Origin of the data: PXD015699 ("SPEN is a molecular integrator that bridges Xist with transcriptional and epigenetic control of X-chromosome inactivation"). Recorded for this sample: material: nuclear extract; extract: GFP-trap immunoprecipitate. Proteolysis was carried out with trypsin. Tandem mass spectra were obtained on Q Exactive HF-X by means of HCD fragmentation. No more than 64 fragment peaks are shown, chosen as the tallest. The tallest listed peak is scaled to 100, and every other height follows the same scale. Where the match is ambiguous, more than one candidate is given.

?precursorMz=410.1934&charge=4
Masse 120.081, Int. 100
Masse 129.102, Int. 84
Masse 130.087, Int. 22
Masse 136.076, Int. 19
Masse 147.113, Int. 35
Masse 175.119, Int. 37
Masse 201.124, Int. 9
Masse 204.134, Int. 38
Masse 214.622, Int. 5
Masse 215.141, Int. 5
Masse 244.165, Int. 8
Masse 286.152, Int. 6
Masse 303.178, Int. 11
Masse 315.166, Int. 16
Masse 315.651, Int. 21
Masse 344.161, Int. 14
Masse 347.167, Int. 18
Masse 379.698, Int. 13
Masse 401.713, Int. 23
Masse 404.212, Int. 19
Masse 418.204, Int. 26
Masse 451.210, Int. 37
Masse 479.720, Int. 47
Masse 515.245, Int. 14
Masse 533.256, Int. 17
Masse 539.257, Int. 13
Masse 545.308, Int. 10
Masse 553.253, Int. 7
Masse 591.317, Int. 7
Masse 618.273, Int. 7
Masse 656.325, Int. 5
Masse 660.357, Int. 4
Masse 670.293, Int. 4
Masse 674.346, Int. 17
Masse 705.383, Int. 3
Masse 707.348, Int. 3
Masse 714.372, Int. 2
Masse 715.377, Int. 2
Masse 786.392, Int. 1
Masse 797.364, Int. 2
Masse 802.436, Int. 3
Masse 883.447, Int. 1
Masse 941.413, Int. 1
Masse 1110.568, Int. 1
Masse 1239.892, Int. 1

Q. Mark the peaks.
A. {"y(1)": 147.113, "y(2)": 204.134, "y(4)": 404.212, "y(5)": 533.256, "b(3)^2+": 214.622, "b(5)^2+": 315.651, "b(6)^2+": 344.161, "b(7)": 786.392, "b(8)^2+": 451.210, "b(9)^2+": 479.720, "b(10)^2+": 553.253, "y(1)-H2O": 129.102, "y(1)-NH3": 130.087, "y(3)-H2O": 315.166, "y(5)-H2O": 515.245, "b(6)-NH3": 670.293, "b(9)-NH3": 941.413, "imm(F)": 120.081}

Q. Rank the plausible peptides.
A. RRDSDGVDGFEAEGK
Match probability: 99%
Other contenders: none

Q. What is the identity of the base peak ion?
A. The peak at m/z 120.081 is assigned to imm(F), which represents the immonium ion of phenylalanine.